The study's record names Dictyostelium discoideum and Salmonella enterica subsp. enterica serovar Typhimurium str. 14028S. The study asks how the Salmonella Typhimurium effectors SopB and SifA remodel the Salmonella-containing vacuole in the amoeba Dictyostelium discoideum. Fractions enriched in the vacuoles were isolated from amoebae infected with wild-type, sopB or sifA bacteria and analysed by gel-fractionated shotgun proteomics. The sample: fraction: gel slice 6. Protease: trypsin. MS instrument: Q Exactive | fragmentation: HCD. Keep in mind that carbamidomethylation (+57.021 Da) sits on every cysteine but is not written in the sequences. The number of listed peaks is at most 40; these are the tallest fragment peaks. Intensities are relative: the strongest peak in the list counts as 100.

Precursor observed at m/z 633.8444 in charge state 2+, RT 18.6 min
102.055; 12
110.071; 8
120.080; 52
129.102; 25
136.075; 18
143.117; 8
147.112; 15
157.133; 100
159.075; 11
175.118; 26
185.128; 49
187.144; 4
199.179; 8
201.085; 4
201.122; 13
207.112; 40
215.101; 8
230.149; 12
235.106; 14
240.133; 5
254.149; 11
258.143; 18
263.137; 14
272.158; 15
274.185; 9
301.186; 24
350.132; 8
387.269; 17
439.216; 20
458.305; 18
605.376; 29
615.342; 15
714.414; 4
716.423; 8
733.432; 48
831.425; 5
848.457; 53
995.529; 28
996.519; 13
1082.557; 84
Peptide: ALSFDQFALVR
Posterior probability: 0.99
Chemical formula: C59H91N15O16
Matched intensity: 71%
Cleavages seen: 9 of 10
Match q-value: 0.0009
Protein match: Large ribosomal subunit protein eL18 (rpl18, Q54VZ4)
Residues: 119-129
Protein's organism: Dictyostelium discoideum
Neutral mass: 1265.674 Da
Order taken from the database: A1-L2
Explained peaks: {"120.080": "Imm-F", "157.133": "a2", "175.118": "y1", "185.128": "b2", "201.122": "int. LS", "207.112": "int. SF-28", "235.106": "int. SF", "254.149": "b3-18", "272.158": "b3", "274.185": "y2", "350.132": "int. SFD", "387.269": "y3", "458.305": "y4", "605.376": "y5", "733.432": "y6", "831.425": "y7-17", "848.457": "y7", "995.529": "y8", "1082.557": "y9"}